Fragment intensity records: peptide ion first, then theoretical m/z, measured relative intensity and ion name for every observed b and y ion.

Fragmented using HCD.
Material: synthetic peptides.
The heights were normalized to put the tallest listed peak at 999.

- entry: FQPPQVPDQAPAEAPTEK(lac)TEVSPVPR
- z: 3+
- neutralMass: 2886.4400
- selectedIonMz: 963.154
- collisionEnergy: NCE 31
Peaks
(175.1190,267) = y1
(186.1237,37) = y3++
(272.1717,511) = y2
(276.1343,402) = b2
(371.2401,32) = y3
(373.1870,16) = b3
(468.2929,723) = y4
(470.2398,80) = b4
(555.3250,599) = y5
(598.2984,19) = b5
(607.3248,13) = y10++
(654.3933,551) = y6
(657.8486,47) = y11++
(697.3668,999) = b6
(706.3750,958) = y12++
(741.8936,191) = y13++
(783.4359,230) = y7
(794.4196,93) = b7
(806.4149,97) = y14++
(884.4836,544) = y8
(890.4598,165) = y16++
(909.4465,28) = b8
(1037.5051,85) = b9
(1084.5997,482) = y9
(1096.0475,42) = y20++
(1108.5422,244) = b10
(1205.5950,27) = b11
(1213.6423,139) = y10
(1258.1373,9) = y23++
(1276.6321,48) = b12
(1306.6637,173) = y24++
(1314.6899,114) = y11
(1357.1714,40) = b25++
(1405.6747,66) = b13
(1411.7427,844) = y12
(1476.7118,38) = b14
(1482.7799,54) = y13
(1611.8224,17) = y14
(1779.9124,45) = y16
(1803.8549,23) = b17

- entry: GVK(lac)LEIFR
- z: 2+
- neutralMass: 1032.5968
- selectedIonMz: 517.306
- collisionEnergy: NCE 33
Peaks
(157.0972,88) = b2
(175.1190,225) = y1
(322.1874,95) = y2
(339.2027,176) = y5++
(357.2133,98) = b3
(435.2714,248) = y3
(470.2973,30) = b4
(564.3140,429) = y4
(677.3981,999) = y5

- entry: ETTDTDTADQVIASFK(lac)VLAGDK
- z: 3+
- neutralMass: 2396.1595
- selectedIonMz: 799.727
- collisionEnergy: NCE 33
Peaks
(147.1128,190) = y1
(231.0975,123) = b2
(262.1397,97) = y2
(319.1612,353) = y3
(390.1983,477) = y4
(475.2713,62) = y8++
(503.2824,467) = y5
(548.2198,43) = b5
(602.3508,420) = y6
(663.2468,115) = b6
(764.2945,91) = b7
(802.4669,347) = y7
(835.3316,149) = b8
(949.5353,272) = y8
(950.3585,114) = b9
(1036.5674,684) = y9
(1078.4171,317) = b10
(1107.6045,999) = y10
(1177.4855,164) = b11
(1220.6885,550) = y11
(1319.7570,89) = y12

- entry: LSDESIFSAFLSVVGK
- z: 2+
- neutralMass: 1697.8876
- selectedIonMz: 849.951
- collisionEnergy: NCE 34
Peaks
(147.1128,167) = y1
(201.1234,352) = b2
(204.1343,600) = y2
(303.2027,631) = y3
(316.1503,406) = b3
(402.2711,309) = y4
(445.1929,156) = b4
(489.3031,616) = y5
(532.2249,187) = b5
(602.3872,300) = y6
(749.4556,341) = y7
(820.4927,238) = y8
(907.5247,609) = y9
(1054.5931,999) = y10
(1167.6772,199) = y11
(1254.7092,190) = y12
(1383.7518,43) = y13